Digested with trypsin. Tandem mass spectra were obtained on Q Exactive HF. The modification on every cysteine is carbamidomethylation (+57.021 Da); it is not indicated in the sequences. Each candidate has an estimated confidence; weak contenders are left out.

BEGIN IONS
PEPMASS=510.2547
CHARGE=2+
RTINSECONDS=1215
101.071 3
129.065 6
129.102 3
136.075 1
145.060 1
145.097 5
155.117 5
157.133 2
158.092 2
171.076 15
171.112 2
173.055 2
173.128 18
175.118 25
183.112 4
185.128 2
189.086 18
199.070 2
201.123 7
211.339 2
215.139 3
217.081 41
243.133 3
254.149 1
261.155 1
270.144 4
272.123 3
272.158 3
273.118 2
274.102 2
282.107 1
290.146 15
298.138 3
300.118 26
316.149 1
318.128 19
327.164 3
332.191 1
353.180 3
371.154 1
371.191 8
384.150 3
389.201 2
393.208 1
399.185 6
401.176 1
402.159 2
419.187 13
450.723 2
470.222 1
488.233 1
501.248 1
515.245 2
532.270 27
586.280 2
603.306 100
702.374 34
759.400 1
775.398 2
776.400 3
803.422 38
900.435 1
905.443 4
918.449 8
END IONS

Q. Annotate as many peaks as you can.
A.
| m/z | ion |
|---|---|
| 175.118 | y(1) +R |
| 290.146 | y(2) +D |
| 419.187 | y(3) +E |
| 532.270 | y(4) +L |
| 603.306 | y(5) +A |
| 702.374 | y(6) +V |
| 803.422 | y(7) +T |
| 918.449 | y(8) +D |
| 217.081 | b(2) +TD |
| 318.128 | b(3) +T |
| 488.233 | b(5) +VA |
| 158.092 | y(1)-NH3 |
| 273.118 | y(2)-NH3 |
| 401.176 | y(3)-H2O |
| 402.159 | y(3)-NH3 |
| 515.245 | y(4)-NH3 |
| 586.280 | y(5)-NH3 |
| 393.208 | y(7)-H2O++ |
| 900.435 | y(8)-H2O |
| 450.723 | y(8)-H2O++ |
| 199.070 | b(2)-H2O |
| 300.118 | b(3)-H2O |
| 399.185 | b(4)-H2O |
| 470.222 | b(5)-H2O |
| 189.086 | a(2) |
| 501.248 | parent-H2O++ |
| 157.133 | int. AL-CO |
| 171.112 | int. VA |
| 173.128 | int. TV-CO |
| 183.112 | int. TV-H2O |
| 185.128 | int. AL |
| 201.123 | int. TV |
| 215.139 | int. LE-CO |
| 243.133 | int. LE |
| 254.149 | int. TVA-H2O |
| 272.158 | int. TVA |
| 298.138 | int. DTV-H2O |
| 316.149 | int. DTV |

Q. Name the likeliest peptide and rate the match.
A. TDTVALEDR 99%

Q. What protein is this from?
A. ZP domain-containing protein-like (LOC116286477, A0A6P8H8V9, Actinia tenebrosa), residues 72 to 80.

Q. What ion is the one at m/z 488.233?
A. The ion observed at m/z 488.233 is b(5). It represents the first 5 residues (TDTVA), charge 1+.